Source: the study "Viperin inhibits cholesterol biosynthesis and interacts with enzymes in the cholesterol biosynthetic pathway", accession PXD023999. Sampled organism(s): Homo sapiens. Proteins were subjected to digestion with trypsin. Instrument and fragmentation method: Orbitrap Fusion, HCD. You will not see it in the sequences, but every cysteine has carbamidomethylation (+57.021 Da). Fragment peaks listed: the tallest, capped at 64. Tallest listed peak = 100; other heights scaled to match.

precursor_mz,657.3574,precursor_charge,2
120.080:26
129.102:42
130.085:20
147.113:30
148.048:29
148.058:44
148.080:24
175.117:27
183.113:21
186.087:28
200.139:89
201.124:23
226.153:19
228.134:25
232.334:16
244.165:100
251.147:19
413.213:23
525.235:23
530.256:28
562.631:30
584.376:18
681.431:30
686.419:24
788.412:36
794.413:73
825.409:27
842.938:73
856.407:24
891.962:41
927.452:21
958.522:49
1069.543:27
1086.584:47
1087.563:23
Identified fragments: 147.113 y(1), 244.165 y(2), 788.412 y(7), 958.522 y(9), 1086.584 y(10), 228.134 b(2), 413.213 b(4), 856.407 b(8), 129.102 y(1)-H2O, 130.085 y(1)-NH3, 226.153 y(2)-H2O, 1069.543 y(10)-NH3, 200.139 a(2)
Call: NLQGINESTIPK (0.99)
Chemical formula: C56H96N16O20; Mass error: +1.2 ppm; Intensity explained: 44%; Bond coverage: 7 of 11; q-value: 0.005; Measured neutral mass: 1312.700 Da; Order not fixed by the main ion series: N1-L2, N6-S8, T9-I10